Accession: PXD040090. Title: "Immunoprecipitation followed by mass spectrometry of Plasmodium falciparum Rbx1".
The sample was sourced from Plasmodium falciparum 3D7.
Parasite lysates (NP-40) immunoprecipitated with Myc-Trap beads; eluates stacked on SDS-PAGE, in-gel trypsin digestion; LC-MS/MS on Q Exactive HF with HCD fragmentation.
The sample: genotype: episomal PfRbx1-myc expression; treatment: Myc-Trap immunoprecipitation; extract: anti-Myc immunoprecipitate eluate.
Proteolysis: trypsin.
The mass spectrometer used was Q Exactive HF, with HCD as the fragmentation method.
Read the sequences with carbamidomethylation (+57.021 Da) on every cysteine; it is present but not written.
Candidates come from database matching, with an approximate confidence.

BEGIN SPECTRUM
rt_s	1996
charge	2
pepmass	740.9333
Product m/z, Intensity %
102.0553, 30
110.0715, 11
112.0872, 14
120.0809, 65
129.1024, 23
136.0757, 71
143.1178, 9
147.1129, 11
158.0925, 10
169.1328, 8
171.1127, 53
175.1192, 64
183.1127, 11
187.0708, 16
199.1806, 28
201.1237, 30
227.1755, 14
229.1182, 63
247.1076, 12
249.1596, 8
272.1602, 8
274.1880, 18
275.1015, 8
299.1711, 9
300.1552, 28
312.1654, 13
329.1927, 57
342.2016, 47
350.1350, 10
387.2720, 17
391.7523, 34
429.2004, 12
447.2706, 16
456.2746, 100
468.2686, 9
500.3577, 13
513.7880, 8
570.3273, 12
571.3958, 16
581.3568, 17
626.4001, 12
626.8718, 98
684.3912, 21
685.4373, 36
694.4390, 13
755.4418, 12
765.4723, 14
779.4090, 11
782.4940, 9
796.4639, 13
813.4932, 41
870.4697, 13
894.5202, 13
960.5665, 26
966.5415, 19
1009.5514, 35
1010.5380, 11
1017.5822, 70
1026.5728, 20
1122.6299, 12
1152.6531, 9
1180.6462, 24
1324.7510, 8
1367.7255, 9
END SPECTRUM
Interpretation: IDLIDEALLRPGR
Reliability: low
Runners-up: IDILDEALLRPGR, low
Observed mass: 1479.852 Da
Peak assignments (top candidate): 456.2746 = y8^2, 626.8718 = y11^2, 175.1192 = y1, 229.1182 = b2, 329.1927 = y3, 342.2016 = b3, 1009.5514 = y9-NH3, 391.7523 = y7^2, 201.1237 = a2, 102.0553 = imm E, 199.1806 = int LI-CO, 684.3912 = y12^2, 1026.5728 = y9, 581.3568 = y5-NH3, 447.2706 = y8-H2O^2, 765.4723 = y7-NH3, 112.0872 = imm R-NH3, 227.1755 = int LI, 312.1654 = y3-NH3, 894.5202 = y8-NH3, 694.4390 = y6-NH3, 429.2004 = int IDEA, 1122.6299 = y10-NH3, 570.3273 = y10^2, 158.0925 = y1-NH3, 1152.6531 = b10, 782.4940 = y7, 468.2686 = y4-NH3, 513.7880 = y9^2